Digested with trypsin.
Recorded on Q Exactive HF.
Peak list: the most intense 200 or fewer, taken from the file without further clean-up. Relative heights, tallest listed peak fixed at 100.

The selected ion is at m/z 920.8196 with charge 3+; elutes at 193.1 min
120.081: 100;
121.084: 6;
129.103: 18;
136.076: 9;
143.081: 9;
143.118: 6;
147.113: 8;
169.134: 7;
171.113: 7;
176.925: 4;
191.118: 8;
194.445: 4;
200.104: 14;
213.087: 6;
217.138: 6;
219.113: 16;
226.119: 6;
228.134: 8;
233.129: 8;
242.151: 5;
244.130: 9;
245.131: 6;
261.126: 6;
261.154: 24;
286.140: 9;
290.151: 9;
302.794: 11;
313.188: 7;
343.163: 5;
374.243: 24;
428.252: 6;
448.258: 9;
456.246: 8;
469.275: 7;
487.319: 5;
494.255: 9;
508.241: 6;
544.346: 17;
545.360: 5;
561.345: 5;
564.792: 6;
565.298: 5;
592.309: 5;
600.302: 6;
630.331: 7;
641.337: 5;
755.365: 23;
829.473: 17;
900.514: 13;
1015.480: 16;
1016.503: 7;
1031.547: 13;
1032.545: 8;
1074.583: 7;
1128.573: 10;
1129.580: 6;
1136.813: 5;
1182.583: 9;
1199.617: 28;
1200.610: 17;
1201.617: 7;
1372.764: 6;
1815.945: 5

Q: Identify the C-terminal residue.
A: Lysine, symbol K.

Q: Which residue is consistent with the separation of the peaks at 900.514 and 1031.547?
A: Spacing 131.033 -> methionine (M), residue mass 131.040.

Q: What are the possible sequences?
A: FPDPLANPYLAFAAQLMAGLDGIINK, confident, 99%

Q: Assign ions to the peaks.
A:
120.081  imm. F
121.084  imm. F+i
129.103  y(1)-18
136.076  imm. Y
143.081  internal AA
143.118  internal GL-28
147.113  y(1)
171.113  internal GL
191.118  internal AF-28
200.104  internal AQ
213.087  internal PD
217.138  internal LM-28
219.113  internal AF
228.134  internal IN
242.151  internal QL
244.130  y(2)-17
245.131  internal LM
261.154  y(2)
286.140  internal GLD
290.151  internal AFA
313.188  internal AQL
343.163  internal GLDG
374.243  y(3)
487.319  y(4)
544.346  y(5)
592.309  internal PYLAF
641.337  b(6)
755.365  b(7)
829.473  y(8)
900.514  y(9)
1015.480  b(9)
1031.547  y(10)
1032.545  y(10)+i
1128.573  b(10)
1129.580  b(10)+i
1182.583  b(11)-17
1199.617  b(11)
1200.610  b(11)+i
1201.617  b(11)+2i

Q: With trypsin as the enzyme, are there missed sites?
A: No, none.